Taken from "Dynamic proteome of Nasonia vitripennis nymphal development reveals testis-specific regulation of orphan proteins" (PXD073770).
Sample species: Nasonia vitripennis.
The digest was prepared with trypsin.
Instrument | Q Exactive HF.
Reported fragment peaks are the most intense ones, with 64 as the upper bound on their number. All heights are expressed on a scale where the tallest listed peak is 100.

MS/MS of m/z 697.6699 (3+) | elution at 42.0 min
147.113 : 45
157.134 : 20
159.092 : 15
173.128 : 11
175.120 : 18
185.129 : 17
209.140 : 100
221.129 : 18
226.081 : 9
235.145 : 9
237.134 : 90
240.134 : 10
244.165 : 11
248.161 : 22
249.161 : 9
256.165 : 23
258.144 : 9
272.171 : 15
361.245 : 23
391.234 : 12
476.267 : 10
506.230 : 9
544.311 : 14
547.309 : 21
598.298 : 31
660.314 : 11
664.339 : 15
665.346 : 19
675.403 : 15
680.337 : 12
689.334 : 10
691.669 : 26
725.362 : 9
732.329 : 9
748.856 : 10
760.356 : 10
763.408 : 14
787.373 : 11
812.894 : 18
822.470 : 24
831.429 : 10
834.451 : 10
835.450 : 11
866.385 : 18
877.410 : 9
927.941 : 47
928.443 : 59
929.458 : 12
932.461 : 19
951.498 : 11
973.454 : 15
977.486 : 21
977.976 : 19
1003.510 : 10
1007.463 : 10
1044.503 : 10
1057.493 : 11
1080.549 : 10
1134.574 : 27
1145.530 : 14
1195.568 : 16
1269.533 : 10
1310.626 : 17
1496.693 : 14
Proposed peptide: HVTEKWDDEEFKADLTK, very strong
Modifications: none; Chemical formula: C93H139N23O32; Error: -3.7 ppm; Cleavages seen: 16 of 16; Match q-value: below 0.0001; Source protein: Enolase-phosphatase E1 (A0A7M7Q3N3); Location: 48-64; Species: Nasonia vitripennis; Precursor neutral mass: 2089.988 Da; Order not fixed by the main ion series: none
Labelled peaks:
147.113 : 45 = y1
157.134 : 20 = unassigned
159.092 : 15 = Imm-W
173.128 : 11 = unassigned
175.120 : 18 = unassigned
185.129 : 17 = unassigned
209.140 : 100 = a2
221.129 : 18 = unassigned
226.081 : 9 = unassigned
235.145 : 9 = unassigned
237.134 : 90 = b2
240.134 : 10 = int. EK-H2O
244.165 : 11 = unassigned
248.161 : 22 = y2
249.161 : 9 = unassigned
256.165 : 23 = unassigned
258.144 : 9 = int. EK
272.171 : 15 = unassigned
361.245 : 23 = y3
391.234 : 12 = unassigned
476.267 : 10 = y4
506.230 : 9 = b8++
544.311 : 14 = unassigned
547.309 : 21 = y5
598.298 : 31 = y10++
660.314 : 11 = unassigned
664.339 : 15 = unassigned
665.346 : 19 = unassigned
675.403 : 15 = y6
680.337 : 12 = unassigned
689.334 : 10 = unassigned
691.669 : 26 = precursor-H2O+++
725.362 : 9 = unassigned
732.329 : 9 = unassigned
748.856 : 10 = y12++
760.356 : 10 = unassigned
763.408 : 14 = unassigned
787.373 : 11 = unassigned
812.894 : 18 = y13++
822.470 : 24 = y7
831.429 : 10 = unassigned
834.451 : 10 = unassigned
835.450 : 11 = unassigned
866.385 : 18 = unassigned
877.410 : 9 = y14++
927.941 : 47 = y15++
928.443 : 59 = y15++ isotope
929.458 : 12 = unassigned
932.461 : 19 = unassigned
951.498 : 11 = y8
973.454 : 15 = unassigned
977.486 : 21 = y16++
977.976 : 19 = unassigned
1003.510 : 10 = unassigned
1007.463 : 10 = unassigned
1044.503 : 10 = unassigned
1057.493 : 11 = unassigned
1080.549 : 10 = y9
1134.574 : 27 = unassigned
1145.530 : 14 = unassigned
1195.568 : 16 = y10
1269.533 : 10 = b10
1310.626 : 17 = y11
1496.693 : 14 = y12